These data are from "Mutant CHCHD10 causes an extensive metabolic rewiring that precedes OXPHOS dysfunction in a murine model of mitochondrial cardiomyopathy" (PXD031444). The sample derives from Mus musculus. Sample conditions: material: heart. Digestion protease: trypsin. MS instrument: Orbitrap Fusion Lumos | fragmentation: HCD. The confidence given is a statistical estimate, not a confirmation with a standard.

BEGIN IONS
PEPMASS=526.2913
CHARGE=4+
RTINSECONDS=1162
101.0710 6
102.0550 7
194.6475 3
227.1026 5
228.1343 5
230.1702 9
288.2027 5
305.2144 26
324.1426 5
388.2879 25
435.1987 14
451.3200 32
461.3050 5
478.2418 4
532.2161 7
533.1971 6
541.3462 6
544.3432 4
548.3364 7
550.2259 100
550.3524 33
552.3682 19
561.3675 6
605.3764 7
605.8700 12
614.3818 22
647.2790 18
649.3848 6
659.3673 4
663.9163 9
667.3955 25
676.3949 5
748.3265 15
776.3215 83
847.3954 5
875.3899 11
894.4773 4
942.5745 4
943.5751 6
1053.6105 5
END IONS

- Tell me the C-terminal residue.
  Residue: lysine (K).

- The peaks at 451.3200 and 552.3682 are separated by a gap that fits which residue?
  For a gap of 101.0482, the match is threonine (T), with residue mass 101.0477.

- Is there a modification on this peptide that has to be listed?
  Yes, specifically a TMTpro tag on K9 and a TMTpro tag on K12.

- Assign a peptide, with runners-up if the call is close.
  RYDDPEVQK(tmtpro)DTK(tmtpro) (confident)

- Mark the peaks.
  101.0710 Imm-Q, 102.0550 Imm-E, 227.1026 int PE, 228.1343 int VQ, 305.2144 whole tag, 324.1426 b5 2+, 435.1987 b3, 451.3200 y1, 532.2161 b4-H2O, 533.1971 b4-NH3, 541.3462 y4-H2O 2+, 548.3364 int K(tmtpro)D, 550.2259 b4, 550.3524 y4 2+, 552.3682 y2, 561.3675 int QK(tmtpro), 605.3764 y5-H2O 2+, 605.8700 y5-NH3 2+, 614.3818 y5 2+, 647.2790 b5, 649.3848 y3-H2O, 663.9163 y6 2+, 667.3955 y3, 676.3949 int QK(tmtpro)D, 748.3265 a6, 776.3215 b6, 847.3954 a7, 875.3899 b7

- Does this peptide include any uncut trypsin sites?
  2 (after R1 and K9).

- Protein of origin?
  Stress-70 protein, mitochondrial (Hspa9, P38647), residues 127 to 138.